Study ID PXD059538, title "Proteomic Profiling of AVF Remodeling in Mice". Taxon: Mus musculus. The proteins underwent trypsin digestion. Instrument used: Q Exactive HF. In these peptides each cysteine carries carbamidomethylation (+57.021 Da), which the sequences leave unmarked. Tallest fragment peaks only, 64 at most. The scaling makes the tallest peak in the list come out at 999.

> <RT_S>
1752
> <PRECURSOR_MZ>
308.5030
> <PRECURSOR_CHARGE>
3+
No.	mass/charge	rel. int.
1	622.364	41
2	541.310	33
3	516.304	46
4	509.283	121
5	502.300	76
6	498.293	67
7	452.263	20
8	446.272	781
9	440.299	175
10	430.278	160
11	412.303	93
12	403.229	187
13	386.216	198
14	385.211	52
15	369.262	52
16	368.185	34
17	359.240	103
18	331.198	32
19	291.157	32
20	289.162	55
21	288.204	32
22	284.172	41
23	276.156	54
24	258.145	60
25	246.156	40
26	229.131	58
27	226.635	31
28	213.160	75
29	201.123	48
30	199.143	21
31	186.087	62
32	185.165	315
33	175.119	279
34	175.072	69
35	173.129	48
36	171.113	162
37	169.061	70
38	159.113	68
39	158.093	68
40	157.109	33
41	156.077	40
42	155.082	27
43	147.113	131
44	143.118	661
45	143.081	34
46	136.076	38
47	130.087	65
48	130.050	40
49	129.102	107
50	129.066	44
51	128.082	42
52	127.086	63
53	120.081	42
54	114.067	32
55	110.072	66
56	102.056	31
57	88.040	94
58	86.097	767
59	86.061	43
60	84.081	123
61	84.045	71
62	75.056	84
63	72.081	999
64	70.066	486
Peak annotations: 147.113 (y1) | 284.172 (y2) | 452.263 (y4) | 226.635 (y4²⁺) | 509.283 (y5) | 622.364 (y6) | 129.102 (y1-H2O) | 130.087 (y1-NH3) | 88.040 (a1) | 175.072 (a2) | 70.066 (immonium P) | 72.081 (immonium V) | 84.081 (immonium K-NH3) | 86.097 (immonium L/I) | 110.072 (immonium H)
Proposed peptides:
  DSVLGPAHK | 0.99
Modified residues: none | Monoisotopic mass: 922.4872 Da | Share of listed intensity explained: 39% | Backbone bonds with an ion: 5 of 8 | Protein's organism: Mus musculus | Observed mass: 922.487 Da | Order taken from the database: D1-V3, P6-A7